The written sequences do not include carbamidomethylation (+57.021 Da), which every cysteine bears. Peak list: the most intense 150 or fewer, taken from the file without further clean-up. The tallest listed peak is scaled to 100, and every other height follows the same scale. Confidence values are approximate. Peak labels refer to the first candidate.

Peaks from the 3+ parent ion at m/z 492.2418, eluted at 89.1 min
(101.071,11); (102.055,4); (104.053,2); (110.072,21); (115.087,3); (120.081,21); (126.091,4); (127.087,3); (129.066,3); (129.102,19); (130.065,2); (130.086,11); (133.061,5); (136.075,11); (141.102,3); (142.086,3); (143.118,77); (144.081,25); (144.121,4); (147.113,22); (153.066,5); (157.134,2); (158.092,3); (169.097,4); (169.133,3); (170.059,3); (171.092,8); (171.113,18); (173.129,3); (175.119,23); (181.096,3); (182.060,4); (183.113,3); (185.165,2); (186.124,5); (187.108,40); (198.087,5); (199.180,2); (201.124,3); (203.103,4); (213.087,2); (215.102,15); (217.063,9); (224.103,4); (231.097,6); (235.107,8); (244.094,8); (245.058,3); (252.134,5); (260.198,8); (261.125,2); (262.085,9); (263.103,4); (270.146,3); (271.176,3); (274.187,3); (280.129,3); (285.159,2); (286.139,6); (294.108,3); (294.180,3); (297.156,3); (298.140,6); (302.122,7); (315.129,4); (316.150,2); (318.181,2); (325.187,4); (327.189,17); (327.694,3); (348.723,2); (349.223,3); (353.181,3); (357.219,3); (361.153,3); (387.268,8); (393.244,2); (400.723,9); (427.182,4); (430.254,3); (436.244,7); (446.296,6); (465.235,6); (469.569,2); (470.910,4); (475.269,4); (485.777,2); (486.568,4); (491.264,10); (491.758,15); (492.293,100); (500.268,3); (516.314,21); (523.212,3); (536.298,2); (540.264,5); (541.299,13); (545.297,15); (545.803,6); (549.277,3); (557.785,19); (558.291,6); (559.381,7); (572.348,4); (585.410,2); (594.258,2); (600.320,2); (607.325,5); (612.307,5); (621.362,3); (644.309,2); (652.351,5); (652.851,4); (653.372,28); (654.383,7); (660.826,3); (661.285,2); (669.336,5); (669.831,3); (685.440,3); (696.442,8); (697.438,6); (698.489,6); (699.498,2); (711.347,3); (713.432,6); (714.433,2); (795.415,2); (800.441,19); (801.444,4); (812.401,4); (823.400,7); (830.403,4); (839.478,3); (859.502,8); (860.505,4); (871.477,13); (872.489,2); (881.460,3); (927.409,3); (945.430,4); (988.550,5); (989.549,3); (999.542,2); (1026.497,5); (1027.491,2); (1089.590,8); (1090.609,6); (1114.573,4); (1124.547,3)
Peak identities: 175.119 [y1]; 274.187 [y2]; 387.268 [y3]; 516.314 [y4]; 653.372 [y5]; 327.189 [y5 2+]; 800.441 [y6]; 400.723 [y6 2+]; 871.477 [y7]; 436.244 [y7 2+]; 999.542 [y8]; 500.268 [y8 2+]; 1114.573 [y9]; 557.785 [y9 2+]; 607.325 [y10 2+]; 262.085 [b2]; 361.153 [b3]; 158.092 [y1-NH3]; 318.181 [y5-H2O 2+]; 549.277 [y9-NH3 2+]; 198.087 [b2-CH4SO]; 245.058 [b2-NH3]; 297.156 [b3-CH4SO]; 470.910 [precursor-CH4SO 3+]; 486.568 [precursor-NH3 3+]; 315.129 [int. DQA]; 101.071 [Imm-Q]; 102.055 [Imm-E]; 104.053 [Imm-M]; 110.072 [Imm-H]; 120.081 [Imm-F]; 327.694 [y5 2+ iso1]; 558.291 [y9 2+ iso1]; 801.444 [y6 iso1]; 872.489 [y7 iso1]
Putative peptide: M(ox)NVDQAFHELVR, 99%
Monoisotopic mass: 1473.7034 Da
Precursor error: +0.1 ppm
Intensity explained: 27%
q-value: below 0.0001
Source protein: Ras-related protein R-Ras2 (Rras2, P62071)
Position in protein: 162-173
Taxon: Mus musculus
Order taken from the database: M1-N2
Probably co-isolated: AVDVTEYHLSVIK (3+, m/z 491.94): 147.113 [y1]; 171.113 [b2]; 260.198 [y2]; 286.139 [b3]; 446.296 [y4]; 559.381 [y5]; 696.442 [y6]; 859.502 [y7]; 988.550 [y8]; 1089.590 [y9]

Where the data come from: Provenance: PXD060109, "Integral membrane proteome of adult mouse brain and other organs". Sample origin: Mus musculus. Sample conditions: genotype: wild type; material: forebrain; extract: integral membrane fraction (carbonate-extracted); time: adult. Digestion: trypsin.